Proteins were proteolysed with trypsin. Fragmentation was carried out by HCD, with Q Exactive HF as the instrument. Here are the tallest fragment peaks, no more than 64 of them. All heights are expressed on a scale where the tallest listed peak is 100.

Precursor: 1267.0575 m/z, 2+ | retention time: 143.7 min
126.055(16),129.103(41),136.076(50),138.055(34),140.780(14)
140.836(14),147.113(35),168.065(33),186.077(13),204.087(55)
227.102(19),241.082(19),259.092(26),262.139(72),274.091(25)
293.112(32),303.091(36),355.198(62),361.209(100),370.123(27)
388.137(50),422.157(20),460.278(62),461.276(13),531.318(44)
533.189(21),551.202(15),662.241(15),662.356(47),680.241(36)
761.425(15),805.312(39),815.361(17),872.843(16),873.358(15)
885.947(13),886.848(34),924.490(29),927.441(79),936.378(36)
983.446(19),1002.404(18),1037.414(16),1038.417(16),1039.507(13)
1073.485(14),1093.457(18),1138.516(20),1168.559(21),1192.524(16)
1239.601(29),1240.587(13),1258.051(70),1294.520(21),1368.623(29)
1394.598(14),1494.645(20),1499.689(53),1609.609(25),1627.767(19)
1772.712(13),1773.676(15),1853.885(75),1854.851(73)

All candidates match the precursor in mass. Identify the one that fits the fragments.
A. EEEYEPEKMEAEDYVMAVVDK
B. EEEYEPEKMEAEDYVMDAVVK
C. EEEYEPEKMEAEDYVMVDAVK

Answer: A

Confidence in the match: 0.99
Identified fragments: 147.113 is y1+ | 262.139 is y2+ | 361.209 is y3+ | 460.278 is y4+ | 531.318 is y5+ | 662.356 is y6+ | 761.425 is y7+ | 924.490 is y8+ | 1039.507 is y9+ | 1168.559 is y10+ | 1239.601 is y11+ | 1368.623 is y12+ | 1499.689 is y13+ | 1627.767 is y14+ | 1853.885 is y16+ | 927.441 is y16++ | 1073.485 is y18++ | 259.092 is b2+ | 388.137 is b3+ | 551.202 is b4+ | 680.241 is b5+ | 1294.520 is b10+ | 1609.609 is b13+ | 805.312 is b13++ | 1772.712 is b14+ | 886.848 is b14++ | 936.378 is b15++ | 1037.414 is b17++ | 129.103 is y1-H2O+ | 983.446 is y17-NH3++ | 241.082 is b2-H2O+ | 370.123 is b3-H2O+ | 533.189 is b4-H2O+ | 662.241 is b5-H2O+ | 1258.051 is precursor-H2O++ | 227.102 is internal-EP | 293.112 is internal-EY | 355.198 is internal-PEK | 422.157 is internal-EEY | 136.076 is immonium Y